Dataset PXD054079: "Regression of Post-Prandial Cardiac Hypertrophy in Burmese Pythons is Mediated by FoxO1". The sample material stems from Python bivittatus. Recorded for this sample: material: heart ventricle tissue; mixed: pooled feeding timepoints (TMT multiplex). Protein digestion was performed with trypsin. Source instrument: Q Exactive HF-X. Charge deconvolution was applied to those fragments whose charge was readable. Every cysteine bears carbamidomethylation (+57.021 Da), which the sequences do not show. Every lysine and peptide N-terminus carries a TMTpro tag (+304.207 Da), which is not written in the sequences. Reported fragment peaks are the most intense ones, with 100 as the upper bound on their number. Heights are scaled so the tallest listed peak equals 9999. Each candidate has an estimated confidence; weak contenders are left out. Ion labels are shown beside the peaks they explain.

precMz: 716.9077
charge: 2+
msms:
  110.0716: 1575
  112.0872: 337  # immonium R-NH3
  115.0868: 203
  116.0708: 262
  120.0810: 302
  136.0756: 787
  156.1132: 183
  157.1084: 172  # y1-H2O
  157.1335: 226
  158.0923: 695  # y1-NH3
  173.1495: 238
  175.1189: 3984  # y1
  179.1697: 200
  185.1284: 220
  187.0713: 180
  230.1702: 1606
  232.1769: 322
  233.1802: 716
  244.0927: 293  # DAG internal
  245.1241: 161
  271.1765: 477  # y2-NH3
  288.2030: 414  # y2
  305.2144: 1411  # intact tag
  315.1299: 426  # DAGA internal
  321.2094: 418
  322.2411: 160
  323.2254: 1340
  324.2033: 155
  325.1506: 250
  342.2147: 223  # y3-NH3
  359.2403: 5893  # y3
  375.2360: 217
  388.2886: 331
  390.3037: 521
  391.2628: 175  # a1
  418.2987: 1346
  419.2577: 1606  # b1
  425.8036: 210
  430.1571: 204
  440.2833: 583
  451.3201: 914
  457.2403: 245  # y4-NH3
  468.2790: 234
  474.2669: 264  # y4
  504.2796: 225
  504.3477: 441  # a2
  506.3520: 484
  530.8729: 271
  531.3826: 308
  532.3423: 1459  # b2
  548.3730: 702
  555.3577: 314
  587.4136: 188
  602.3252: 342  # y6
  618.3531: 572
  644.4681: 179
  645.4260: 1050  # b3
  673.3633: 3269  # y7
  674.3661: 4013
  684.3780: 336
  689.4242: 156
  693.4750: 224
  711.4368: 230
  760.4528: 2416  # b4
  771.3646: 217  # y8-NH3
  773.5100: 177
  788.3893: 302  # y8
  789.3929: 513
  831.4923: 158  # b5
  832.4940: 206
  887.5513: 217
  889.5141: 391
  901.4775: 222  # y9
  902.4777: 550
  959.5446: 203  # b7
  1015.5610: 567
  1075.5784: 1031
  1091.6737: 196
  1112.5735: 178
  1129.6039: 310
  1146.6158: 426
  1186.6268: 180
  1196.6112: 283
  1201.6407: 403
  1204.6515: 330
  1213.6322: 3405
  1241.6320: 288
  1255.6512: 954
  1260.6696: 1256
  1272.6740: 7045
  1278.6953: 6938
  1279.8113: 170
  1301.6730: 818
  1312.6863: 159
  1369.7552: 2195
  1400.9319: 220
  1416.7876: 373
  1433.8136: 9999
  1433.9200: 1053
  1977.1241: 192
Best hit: NLIDAGADALR
Confidence: confident, 99%
Mods: only the fixed ones; Calculated mass: 1431.8006 Da; Mass error: +0.1 ppm; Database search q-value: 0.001